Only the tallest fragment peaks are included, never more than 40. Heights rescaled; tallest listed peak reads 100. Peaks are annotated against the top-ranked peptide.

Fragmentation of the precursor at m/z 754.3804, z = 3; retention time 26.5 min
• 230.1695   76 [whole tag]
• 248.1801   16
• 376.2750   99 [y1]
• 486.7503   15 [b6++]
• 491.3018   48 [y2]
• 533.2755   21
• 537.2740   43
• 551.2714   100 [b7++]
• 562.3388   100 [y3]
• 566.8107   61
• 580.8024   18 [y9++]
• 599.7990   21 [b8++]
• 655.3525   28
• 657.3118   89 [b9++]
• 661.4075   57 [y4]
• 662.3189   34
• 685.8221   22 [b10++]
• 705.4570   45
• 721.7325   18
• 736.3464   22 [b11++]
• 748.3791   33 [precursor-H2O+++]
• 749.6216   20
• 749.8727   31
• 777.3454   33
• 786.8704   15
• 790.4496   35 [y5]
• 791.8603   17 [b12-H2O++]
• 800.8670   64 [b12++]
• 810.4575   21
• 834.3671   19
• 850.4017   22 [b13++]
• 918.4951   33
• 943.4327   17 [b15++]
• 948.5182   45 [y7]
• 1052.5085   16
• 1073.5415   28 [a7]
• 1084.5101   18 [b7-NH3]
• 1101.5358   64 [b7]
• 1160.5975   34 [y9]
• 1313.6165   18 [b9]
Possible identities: {"(tmt)-Q(deam)REEQAEPDGTEVADK(tmt)": "85%", "(tmt)-QREEQ(deam)AEPDGTEVADK(tmt)": "5%"}
Positional isomers that this scan does not fully resolve.
Formula: C88[13C]8H155N23[15N]2O37 | Bonds covered: 10 of 15 | Order not shown by the fragments: Q1-A6

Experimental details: Biological source: Mus musculus. Proteins were digested with trypsin. Measurements were performed with Orbitrap Fusion Lumos as the instrument.